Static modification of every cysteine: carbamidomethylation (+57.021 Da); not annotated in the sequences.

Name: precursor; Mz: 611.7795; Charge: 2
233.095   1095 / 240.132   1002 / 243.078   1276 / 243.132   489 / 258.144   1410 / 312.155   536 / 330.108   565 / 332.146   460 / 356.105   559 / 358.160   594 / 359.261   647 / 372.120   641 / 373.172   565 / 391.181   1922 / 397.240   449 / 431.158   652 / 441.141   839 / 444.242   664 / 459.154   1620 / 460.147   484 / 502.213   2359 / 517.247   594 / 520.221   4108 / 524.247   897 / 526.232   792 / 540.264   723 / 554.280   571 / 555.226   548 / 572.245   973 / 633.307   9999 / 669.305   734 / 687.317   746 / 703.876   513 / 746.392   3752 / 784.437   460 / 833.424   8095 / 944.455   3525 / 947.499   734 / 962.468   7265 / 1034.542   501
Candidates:
  EMESLLEDEK (99%)
Theoretical neutral mass: 1221.5435 Da
Mass error: +0.8 ppm
Matched intensity: 76%
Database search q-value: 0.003
Measured neutral mass: 1221.544 Da
Residues the ladder does not order: E1-M2, D8-K10
Assignments:
233.095   1095 = a2 / 240.132   1002 = ? / 243.078   1276 = b2-H2O / 243.132   489 = int. LE / 258.144   1410 = y2-H2O / 312.155   536 = ? / 330.108   565 = ? / 332.146   460 = ? / 356.105   559 = ? / 358.160   594 = int. LED / 359.261   647 = ? / 372.120   641 = b3-H2O / 373.172   565 = y3-H2O / 391.181   1922 = y3 / 397.240   449 = ? / 431.158   652 = ? / 441.141   839 = ? / 444.242   664 = ? / 459.154   1620 = b4-H2O / 460.147   484 = ? / 502.213   2359 = y4-H2O / 517.247   594 = ? / 520.221   4108 = y4 / 524.247   897 = ? / 526.232   792 = ? / 540.264   723 = ? / 554.280   571 = ? / 555.226   548 = ? / 572.245   973 = ? / 633.307   9999 = y5 / 669.305   734 = ? / 687.317   746 = ? / 703.876   513 = ? / 746.392   3752 = y6 / 784.437   460 = ? / 833.424   8095 = y7 / 944.455   3525 = y8-H2O / 947.499   734 = ? / 962.468   7265 = y8 / 1034.542   501 = ?

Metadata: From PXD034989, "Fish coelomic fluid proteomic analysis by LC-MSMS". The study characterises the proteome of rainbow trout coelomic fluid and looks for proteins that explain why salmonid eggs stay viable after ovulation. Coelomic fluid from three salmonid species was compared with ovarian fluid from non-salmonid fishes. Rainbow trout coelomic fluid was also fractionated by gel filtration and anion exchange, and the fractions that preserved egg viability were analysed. Digestion of the proteins employed trypsin. The peptides were measured on timsTOF Pro.